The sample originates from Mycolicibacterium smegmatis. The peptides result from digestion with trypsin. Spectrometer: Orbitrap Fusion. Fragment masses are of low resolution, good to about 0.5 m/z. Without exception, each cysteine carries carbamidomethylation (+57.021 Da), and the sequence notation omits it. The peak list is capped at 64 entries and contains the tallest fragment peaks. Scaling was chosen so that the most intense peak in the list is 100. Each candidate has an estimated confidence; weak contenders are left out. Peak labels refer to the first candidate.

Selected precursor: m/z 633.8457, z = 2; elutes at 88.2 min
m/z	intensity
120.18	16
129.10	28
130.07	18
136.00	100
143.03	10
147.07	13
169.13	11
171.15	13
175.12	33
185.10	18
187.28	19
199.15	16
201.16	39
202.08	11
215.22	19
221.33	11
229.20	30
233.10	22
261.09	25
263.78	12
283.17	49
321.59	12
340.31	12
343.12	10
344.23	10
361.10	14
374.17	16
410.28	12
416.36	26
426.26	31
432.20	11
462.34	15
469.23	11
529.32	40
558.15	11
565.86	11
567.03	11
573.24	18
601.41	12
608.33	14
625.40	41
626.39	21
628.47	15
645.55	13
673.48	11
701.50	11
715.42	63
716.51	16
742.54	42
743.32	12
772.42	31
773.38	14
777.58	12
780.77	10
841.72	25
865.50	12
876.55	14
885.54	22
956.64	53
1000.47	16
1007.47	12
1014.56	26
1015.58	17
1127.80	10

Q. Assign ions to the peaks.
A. 956.64 (y9); 283.17 (a2); 742.54 (y7); 529.32 (y5); 175.12 (y1); 426.26 (b3); 416.36 (y4); 841.72 (y8); 120.18 (immonium F); 628.47 (y6)

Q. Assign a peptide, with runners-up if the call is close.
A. YFDVNVLAAVR (0.99)

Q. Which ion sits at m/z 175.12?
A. Assignment for m/z 175.12: y1, i.e. the last residue (R), charge 1+.

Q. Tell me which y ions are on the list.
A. y1, y4, y5, y6, y7, y8 and y9.

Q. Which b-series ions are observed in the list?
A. b3.